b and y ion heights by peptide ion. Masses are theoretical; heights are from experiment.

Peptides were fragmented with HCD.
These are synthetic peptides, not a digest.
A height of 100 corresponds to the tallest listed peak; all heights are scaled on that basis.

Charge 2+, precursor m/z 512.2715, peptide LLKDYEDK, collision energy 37
669.273;100 [y5]
797.368;97 [y6]
262.140;63 [y2]
554.246;56 [y4]
910.452;32 [y7]
147.113;29 [y1]
391.182;21 [y3]
399.187;20 [y6++]
455.729;12 [y7++]
227.175;12 [b2]
470.297;7 [b4]
633.361;1 [b5]
762.403;1 [b6]
877.430;1 [b7]
355.270;1 [b3]

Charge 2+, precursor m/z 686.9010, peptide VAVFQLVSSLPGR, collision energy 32
715.410;100 [y7]
616.341;96 [y6]
828.494;83 [y8]
329.193;57 [y3]
956.552;55 [y9]
1103.621;50 [y10]
171.113;46 [b2]
270.181;35 [b3]
529.309;25 [y5]
658.392;14 [b6]
442.277;14 [y4]
175.119;10 [y1]
1202.689;9 [y11]
545.308;9 [b5]
417.250;6 [b4]
757.461;4 [b7]
232.140;3 [y2]
1273.726;3 [y12]
478.780;1 [y9++]
844.493;1 [b8]
552.314;1 [y10++]

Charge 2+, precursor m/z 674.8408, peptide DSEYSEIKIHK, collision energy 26
147.113;100 [y1]
854.509;97 [y7]
617.327;73 [y10++]
509.290;69 [y8++]
332.109;65 [b3]
1017.573;58 [y8]
284.172;55 [y2]
1065.510;45 [b9]
525.351;38 [y4]
1202.569;36 [b10]
601.788;33 [b10++]
397.256;31 [y3]
573.811;30 [y9++]
638.435;21 [y5]

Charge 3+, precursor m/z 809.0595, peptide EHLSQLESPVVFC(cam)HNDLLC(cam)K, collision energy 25
1023.493;100 [y17++]
1080.035;79 [y18++]
267.109;77 [b2]
380.193;59 [b3]
915.948;41 [y15++]
794.884;33 [y13++]
859.405;32 [y14++]
307.143;23 [y2]
979.977;21 [y16++]
1206.539;19 [y9]
751.368;18 [y12++]
899.440;14 [y7]
1059.471;14 [y8]
467.225;13 [b4]
603.773;13 [y9++]
708.367;13 [b6]
653.308;11 [y10++]
1060.017;11 [b18++]
946.933;10 [b16++]
595.283;10 [b5]
533.312;9 [y4]
762.381;9 [y6]
147.113;8 [y1]
837.410;8 [b7]
1003.475;8 [b17++]
1120.563;8 [b10]
1305.608;7 [y10]
924.442;6 [b8]
560.785;6 [b10++]
1219.632;6 [b11]
420.228;5 [y3]
610.320;5 [b11++]
530.239;5 [y8++]
1501.729;5 [y12]
450.224;4 [y7++]
1140.033;2 [b19++]
1366.700;2 [b12]
1588.761;2 [y13]
648.339;2 [y5]
511.251;2 [b9++]